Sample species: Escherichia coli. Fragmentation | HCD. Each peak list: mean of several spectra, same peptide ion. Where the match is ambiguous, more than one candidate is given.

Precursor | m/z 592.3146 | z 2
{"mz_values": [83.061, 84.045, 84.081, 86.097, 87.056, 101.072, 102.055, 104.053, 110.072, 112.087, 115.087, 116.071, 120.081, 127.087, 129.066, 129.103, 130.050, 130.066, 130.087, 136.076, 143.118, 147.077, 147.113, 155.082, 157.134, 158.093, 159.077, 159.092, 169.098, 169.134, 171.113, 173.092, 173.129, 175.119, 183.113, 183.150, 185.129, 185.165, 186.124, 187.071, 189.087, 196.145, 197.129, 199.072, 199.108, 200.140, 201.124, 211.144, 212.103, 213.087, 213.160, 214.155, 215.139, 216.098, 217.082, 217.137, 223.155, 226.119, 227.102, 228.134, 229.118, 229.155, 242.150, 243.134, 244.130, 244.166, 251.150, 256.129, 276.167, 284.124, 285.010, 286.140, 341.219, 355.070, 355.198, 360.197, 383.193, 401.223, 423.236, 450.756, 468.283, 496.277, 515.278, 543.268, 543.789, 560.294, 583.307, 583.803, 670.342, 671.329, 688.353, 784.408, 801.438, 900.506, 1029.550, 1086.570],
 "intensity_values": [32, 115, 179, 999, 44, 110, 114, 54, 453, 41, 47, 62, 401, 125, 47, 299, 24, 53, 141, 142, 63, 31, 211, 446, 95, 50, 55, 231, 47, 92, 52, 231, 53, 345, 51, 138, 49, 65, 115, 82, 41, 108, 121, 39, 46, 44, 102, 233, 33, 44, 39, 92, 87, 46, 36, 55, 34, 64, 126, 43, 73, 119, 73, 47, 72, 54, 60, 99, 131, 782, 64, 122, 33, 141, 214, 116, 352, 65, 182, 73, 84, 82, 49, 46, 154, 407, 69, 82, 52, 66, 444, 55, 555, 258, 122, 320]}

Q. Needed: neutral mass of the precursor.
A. By the relation M = (m/z − 1.00728) × 2, M is 1182.615 Da.

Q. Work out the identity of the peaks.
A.
* 175.119 = y1
* 276.167 = y2
* 423.236 = y3
* 560.294 = y4
* 688.353 = y5
* 801.438 = y6
* 401.223 = y6^2
* 900.506 = y7
* 450.756 = y7^2
* 1029.550 = y8
* 515.278 = y8^2
* 1086.570 = y9
* 543.789 = y9^2
* 155.082 = b2
* 284.124 = b3
* 383.193 = b4
* 496.277 = b5
* 158.093 = y1-17
* 543.268 = y4-17
* 670.342 = y5-18
* 671.329 = y5-17
* 784.408 = y6-17
* 127.087 = a2
* 256.129 = a3
* 355.198 = a4
* 468.283 = a5
* 583.307 = parent-18^2
* 583.803 = parent-17^2
* 159.077 = int. GE-28
* 185.165 = int. VL-28
* 187.071 = int. GE
* 201.124 = int. EV-28
* 213.160 = int. VL
* 214.155 = int. LQ-28
* 229.118 = int. EV
* 242.150 = int. LQ
* 286.140 = int. GEV
* 341.219 = int. VLQ
* 84.045 = imm E-18
* 86.097 = imm L/I
* 101.072 = imm Q
* 102.055 = imm E
* 110.072 = imm H
* 112.087 = imm R-17
* 120.081 = imm F

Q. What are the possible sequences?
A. PGEVLQHFTR
Certainty: 99%

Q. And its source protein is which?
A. ATP-dependent RNA helicase DeaD (deaD, P0A9P6), residues 538 to 547.

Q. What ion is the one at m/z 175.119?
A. The ion at m/z 175.119 is y1, corresponding to the last residue (R), charge 1+.

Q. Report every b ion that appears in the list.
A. b2, b3, b4 and b5.